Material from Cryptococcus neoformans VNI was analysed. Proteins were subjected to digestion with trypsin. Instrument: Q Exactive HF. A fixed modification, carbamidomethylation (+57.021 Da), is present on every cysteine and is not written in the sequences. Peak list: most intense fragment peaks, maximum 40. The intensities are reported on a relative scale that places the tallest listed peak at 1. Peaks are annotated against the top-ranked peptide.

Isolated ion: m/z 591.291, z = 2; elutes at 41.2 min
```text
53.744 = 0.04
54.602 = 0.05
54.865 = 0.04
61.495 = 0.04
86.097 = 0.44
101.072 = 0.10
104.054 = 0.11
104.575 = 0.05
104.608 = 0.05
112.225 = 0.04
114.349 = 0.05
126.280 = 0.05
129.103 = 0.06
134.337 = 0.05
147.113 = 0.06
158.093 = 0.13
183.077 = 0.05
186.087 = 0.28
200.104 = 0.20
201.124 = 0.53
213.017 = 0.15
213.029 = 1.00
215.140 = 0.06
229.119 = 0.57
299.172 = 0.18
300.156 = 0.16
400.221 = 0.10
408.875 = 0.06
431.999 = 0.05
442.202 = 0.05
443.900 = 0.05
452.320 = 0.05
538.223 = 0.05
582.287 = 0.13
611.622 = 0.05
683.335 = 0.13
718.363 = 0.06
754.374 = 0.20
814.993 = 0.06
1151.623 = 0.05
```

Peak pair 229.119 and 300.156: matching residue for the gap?
A gap of 71.037 fits alanine (A), residue mass 71.037.

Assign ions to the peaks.
147.113 y1, 582.287 y5, 683.335 y6, 754.374 y7, 229.119 b2, 300.156 b3, 129.103 y1-H2O, 201.124 a2, 86.097 L/I immonium, 101.072 Q immonium

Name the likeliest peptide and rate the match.
DLAQATYNSAK, probable

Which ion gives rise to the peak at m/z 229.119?
The ion b2 accounts for m/z 229.119: the first 2 residues (DL), charge 1+.

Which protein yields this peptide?
Coatomer subunit epsilon (CNAG_01211, J9VKE9), residues 166 to 176.

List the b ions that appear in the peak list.
b2 and b3.

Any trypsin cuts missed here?
There are none.